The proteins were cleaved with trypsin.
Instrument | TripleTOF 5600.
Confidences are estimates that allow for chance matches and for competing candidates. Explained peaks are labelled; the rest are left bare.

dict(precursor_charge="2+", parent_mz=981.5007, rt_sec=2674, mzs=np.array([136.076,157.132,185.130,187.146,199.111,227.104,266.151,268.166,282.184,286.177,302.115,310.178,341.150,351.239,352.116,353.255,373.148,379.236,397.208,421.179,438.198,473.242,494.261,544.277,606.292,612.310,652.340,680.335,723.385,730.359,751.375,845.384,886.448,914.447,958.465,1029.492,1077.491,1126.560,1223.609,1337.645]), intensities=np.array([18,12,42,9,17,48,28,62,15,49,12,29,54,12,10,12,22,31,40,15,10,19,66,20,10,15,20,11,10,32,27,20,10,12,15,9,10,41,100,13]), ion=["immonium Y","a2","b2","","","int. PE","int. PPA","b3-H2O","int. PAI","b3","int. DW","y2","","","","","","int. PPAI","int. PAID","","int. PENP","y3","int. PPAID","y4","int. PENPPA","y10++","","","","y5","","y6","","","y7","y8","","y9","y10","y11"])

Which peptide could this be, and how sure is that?
LATLPENPPAIDWAYYK, 99%

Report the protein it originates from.
ATP synthase peripheral stalk subunit d (ATP5PD, G1T9N2), residues 42 to 58.

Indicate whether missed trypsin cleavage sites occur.
Zero.

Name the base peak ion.
At m/z 1223.609 the ion is y10, which denotes the last 10 residues (PPAIDWAYYK), charge 1+.

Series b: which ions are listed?
b2 and b3.